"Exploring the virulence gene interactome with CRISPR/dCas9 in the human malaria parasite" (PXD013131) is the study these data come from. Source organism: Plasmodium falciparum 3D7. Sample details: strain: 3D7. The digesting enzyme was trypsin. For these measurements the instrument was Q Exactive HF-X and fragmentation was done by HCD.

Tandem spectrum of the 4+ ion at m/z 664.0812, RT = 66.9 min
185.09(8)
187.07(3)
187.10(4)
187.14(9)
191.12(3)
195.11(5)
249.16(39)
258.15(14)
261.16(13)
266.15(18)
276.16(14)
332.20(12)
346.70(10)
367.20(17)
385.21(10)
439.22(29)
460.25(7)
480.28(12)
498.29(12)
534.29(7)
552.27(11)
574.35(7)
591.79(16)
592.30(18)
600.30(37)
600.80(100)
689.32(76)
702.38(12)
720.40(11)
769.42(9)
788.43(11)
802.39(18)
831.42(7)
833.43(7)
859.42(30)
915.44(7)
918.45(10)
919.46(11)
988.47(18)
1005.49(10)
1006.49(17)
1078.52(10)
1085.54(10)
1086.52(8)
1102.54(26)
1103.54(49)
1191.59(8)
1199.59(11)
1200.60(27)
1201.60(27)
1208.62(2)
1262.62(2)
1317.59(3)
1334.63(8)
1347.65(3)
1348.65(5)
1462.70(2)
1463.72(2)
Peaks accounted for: 689.32 is y5; 249.16 is a2; 859.42 is y7; 439.22 is y3; 988.47 is y8; 802.39 is y6; 258.15 is y2-H2O; 276.16 is y2; 702.38 is b6-H2O; 720.40 is b6; 1078.52 is b9; 1334.63 is y11; 1191.59 is b10; 833.43 is b14 2+; 831.42 is b7-H2O; 534.29 is b4; 1317.59 is y11-NH3
Assignment: YIKESVENDIKFAQEGISYYEK 0.99
Theoretical neutral mass: 2652.2959 Da | Explained intensity: 35% | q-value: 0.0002 | Neutral mass: 2652.296 Da